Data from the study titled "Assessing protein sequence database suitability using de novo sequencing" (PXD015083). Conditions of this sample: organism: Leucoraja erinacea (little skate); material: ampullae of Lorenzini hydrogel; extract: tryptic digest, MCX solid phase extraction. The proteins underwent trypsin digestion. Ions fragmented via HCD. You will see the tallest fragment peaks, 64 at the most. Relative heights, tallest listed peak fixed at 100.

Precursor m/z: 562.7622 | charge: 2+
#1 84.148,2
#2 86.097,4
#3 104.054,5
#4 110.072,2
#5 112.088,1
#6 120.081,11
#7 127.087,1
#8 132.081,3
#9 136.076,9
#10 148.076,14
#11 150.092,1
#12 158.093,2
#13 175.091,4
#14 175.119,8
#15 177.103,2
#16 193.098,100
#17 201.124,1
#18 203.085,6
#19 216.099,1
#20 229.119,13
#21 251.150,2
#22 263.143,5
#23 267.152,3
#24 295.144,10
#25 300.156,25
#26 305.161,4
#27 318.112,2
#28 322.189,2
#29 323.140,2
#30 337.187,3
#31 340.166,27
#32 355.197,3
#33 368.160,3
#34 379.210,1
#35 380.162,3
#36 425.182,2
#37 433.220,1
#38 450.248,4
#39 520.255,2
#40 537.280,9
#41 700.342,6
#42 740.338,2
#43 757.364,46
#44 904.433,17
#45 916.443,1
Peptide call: (cam)-YFGYSGAFR (confidence 85%)
Formula: C54H69N13O14; Mass error: +1.0 ppm; Matched intensity: 69%; Bond coverage: 7 of 8; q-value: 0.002; Measured neutral mass: 1123.510 Da; Order not fixed by the main ion series: G6-A7
What each peak is: y1 (175.119), y2 (322.189), y4 (450.248), y5 (537.280), y6 (700.342), y7 (757.364), y8 (904.433), b2 (368.160), b3 (425.182), y1-17 (158.093), y2-17 (305.161), y4-17 (433.220), y5-17 (520.255), y7-17 (740.338), a1 (193.098), a2 (340.166), internal SGA (216.099), immonium R-17 (112.088), immonium F (120.081), immonium Y (136.076)